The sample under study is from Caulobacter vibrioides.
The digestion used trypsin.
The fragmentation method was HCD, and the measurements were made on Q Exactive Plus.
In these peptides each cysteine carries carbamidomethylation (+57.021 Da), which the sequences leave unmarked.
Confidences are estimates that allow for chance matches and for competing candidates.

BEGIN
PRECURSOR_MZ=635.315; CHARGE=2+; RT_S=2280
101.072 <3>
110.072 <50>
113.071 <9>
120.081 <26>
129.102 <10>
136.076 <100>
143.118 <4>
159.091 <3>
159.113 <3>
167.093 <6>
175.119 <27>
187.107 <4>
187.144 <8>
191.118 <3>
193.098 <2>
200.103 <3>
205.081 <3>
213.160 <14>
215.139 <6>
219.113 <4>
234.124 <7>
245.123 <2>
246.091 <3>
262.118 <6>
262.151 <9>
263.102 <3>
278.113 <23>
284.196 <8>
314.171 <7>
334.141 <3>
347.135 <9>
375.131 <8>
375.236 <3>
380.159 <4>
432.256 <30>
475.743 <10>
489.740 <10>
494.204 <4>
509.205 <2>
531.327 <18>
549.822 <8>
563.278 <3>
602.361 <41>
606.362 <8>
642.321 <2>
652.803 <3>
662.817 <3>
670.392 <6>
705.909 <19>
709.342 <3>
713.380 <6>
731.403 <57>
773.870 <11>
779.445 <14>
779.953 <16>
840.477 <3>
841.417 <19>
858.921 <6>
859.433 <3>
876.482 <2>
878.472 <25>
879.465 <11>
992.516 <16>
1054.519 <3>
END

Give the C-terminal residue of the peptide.
The residue is arginine (R).

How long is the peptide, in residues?
12 residues.

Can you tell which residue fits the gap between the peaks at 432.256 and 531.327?
The gap is 99.071, which matches valine (V), residue mass 99.068.

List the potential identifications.
GGYNFEAVGLSR, near certain

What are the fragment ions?
175.12,y1
262.15,y2
375.24,y3
432.26,y4
531.33,y5
602.36,y6
731.40,y7
878.47,y8
992.52,y9
278.11,b3
245.12,y2-NH3
375.13,b4-NH3
234.12,int. NF-CO
262.12,int. NF
120.08,immonium F
136.08,immonium Y

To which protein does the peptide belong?
Glutamate synthase [NADPH] large chain (gltB, A0A0H3CDU5), residues 750 to 761.

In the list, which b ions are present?
b3.

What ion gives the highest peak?
The peak at m/z 136.076 belongs to immonium Y, i.e. the immonium ion of tyrosine.

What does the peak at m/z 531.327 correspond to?
m/z 531.327 is assigned as y5, that is, the last 5 residues (VGLSR), charge 1+.